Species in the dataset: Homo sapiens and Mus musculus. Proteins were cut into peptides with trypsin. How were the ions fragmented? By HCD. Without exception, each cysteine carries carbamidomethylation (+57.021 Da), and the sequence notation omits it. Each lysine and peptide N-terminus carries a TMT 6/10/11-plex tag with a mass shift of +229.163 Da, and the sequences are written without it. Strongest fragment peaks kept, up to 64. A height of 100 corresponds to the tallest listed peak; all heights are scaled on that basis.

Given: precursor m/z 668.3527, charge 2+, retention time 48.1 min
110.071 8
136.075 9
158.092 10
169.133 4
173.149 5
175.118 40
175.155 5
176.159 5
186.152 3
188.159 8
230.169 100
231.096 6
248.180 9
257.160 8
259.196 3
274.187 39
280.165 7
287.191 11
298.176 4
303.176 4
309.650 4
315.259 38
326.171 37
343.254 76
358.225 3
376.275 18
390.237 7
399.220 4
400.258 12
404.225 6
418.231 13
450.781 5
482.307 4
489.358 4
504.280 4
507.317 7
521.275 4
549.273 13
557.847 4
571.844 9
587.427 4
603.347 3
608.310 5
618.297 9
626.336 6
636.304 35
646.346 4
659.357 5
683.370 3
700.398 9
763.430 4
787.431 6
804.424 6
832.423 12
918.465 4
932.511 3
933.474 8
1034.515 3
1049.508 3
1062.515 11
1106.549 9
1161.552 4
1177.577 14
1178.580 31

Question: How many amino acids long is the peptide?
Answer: 10 residues long.

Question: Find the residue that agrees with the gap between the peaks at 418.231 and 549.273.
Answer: Observed difference: 131.042. Matching residue: methionine (M). Residue mass: 131.040.

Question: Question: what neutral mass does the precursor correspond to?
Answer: Mass (neutral) 1334.691 Da, computed as (m/z − 1.00728) × 2.

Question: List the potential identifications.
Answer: GMMSPVTEVR
Estimated confidence: 99%

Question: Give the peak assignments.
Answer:
y1	175.12
y2	274.19
y4	504.28
y5	603.35
y6	700.40
y7	787.43
y8	918.47
y9	1049.51
b1	287.19
b2	418.23
b3	549.27
b4	636.30
b6	832.42
b7	933.47
b8	1062.52
y1-NH3	158.09
y2-NH3	257.16
y6-NH3	683.37
b4-H2O	618.30
a1	259.20
a2	390.24
a3	521.28
a4	608.31
a6	804.42
a8	1034.52
int. PVT-H2O	280.17
int. PVT	298.18
tag ion	230.17

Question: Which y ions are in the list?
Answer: y1, y2, y4, y5, y6, y7, y8 and y9.

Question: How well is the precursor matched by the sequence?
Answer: The computed m/z is 668.3517; the error is therefore +1.4 ppm.